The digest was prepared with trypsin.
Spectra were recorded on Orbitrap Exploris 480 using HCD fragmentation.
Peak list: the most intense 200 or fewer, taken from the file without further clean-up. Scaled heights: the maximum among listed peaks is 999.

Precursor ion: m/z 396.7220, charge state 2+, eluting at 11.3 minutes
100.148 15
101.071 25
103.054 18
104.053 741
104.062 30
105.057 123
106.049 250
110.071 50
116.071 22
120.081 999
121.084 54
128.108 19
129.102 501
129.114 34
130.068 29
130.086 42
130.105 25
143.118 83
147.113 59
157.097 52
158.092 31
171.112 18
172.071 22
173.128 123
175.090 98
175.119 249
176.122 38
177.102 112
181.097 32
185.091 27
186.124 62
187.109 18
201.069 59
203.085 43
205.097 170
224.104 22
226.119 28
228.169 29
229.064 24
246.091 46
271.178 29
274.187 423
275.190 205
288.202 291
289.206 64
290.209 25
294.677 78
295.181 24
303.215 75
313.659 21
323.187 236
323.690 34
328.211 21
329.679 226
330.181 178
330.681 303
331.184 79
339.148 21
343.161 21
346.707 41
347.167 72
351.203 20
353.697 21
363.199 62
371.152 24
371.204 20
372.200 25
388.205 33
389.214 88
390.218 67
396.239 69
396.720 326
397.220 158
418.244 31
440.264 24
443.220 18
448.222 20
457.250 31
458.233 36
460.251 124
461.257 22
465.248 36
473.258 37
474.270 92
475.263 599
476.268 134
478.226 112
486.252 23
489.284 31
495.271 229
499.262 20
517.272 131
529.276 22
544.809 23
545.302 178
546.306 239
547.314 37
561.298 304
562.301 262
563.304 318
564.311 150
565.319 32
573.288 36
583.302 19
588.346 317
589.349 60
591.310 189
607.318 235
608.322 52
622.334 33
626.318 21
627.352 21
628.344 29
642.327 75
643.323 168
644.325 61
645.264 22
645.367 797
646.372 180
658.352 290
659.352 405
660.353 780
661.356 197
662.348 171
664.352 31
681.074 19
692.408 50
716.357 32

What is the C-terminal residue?
K, lysine.

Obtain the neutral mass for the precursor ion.
791.429 Da, where the mass equals 2 times (m/z − 1.00728).

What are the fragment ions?
imm. F (120.081) | imm. F M+1 (121.084) | y(1)-H2O (129.102) | imm. R (129.114) | y(1)-NH3 (130.086) | y(1) (147.113) | a(2) (177.102) | b(2) (205.097) | y(5) 2+ (294.677) | y(5) 2+ M+1 (295.181) | y(2) (303.215) | y(6) 2+ (323.187) | y(6) 2+ M+1 (323.690) | int. GLGD (343.161) | precursor-NH3 2+ (388.205) | precursor 2+ (396.720) | precursor 2+ M+1 (397.220) | y(3) (418.244) | y(4)-H2O (457.250) | y(4)-NH3 (458.233) | y(4) (475.263) | y(4) M+1 (476.268) | y(5) (588.346) | y(5) M+1 (589.349) | y(6)-H2O (627.352) | y(6)-NH3 (628.344) | y(6) (645.367) | y(6) M+1 (646.372)

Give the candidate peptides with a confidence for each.
FGLGDRK
Conf.: 99%
Alternatives: none found

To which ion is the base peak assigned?
You are looking at imm. F at m/z 120.081, which corresponds to the immonium ion of phenylalanine.

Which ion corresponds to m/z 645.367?
m/z 645.367: y(6), the last 6 residues (GLGDRK), charge 1+.